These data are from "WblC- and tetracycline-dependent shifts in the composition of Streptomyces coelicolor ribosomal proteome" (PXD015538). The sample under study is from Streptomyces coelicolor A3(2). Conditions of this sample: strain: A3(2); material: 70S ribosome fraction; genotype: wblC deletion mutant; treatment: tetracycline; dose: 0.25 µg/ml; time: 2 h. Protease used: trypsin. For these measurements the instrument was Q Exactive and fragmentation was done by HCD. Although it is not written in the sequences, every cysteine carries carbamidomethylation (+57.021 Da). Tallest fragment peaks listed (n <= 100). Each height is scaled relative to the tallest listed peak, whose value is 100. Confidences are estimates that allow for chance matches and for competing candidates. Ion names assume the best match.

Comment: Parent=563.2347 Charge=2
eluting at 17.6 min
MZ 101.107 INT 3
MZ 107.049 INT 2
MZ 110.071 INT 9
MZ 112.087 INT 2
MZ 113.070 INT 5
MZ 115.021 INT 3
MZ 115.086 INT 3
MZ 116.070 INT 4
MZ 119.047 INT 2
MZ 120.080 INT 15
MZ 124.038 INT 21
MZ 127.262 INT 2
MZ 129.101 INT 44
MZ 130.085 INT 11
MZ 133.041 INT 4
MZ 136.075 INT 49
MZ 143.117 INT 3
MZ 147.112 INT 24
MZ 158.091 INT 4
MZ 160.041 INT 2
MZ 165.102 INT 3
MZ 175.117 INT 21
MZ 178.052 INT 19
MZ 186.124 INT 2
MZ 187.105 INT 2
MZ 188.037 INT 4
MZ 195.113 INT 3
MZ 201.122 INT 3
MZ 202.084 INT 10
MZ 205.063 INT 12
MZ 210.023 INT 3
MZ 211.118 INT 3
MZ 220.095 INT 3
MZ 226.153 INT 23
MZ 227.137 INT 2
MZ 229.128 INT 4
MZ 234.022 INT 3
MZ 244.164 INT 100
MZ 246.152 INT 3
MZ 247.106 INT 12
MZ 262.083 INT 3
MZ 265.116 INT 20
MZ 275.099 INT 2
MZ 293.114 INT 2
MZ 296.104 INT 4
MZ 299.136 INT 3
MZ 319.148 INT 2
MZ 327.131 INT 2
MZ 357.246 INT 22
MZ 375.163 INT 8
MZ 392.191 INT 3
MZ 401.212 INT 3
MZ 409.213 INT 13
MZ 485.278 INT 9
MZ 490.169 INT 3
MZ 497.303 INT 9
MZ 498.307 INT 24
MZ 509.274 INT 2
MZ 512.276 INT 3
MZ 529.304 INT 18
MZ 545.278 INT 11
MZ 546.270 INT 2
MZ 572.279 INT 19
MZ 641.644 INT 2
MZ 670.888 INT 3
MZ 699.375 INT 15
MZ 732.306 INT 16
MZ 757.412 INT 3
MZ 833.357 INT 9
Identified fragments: R-NH3 immonium 112.087, C(cam) immonium 133.041, Y immonium 136.075, y1-NH3 158.091, y1 175.117, y2-NH3 229.128, y2 246.152, a2 265.116, b2-H2O 275.099, b2 293.114, y3-NH3 392.191, y3 409.213, y4 572.279, y5 732.306, y6 833.357
Top candidate: EYTCYYAR
Match confidence: 0.99
Theoretical neutral mass: 1124.4597 Da
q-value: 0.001
Protein: Uncharacterized zinc protease SCO5738 (SCO5738, O86835)
Location: 115-122
Organism: Streptomyces coelicolor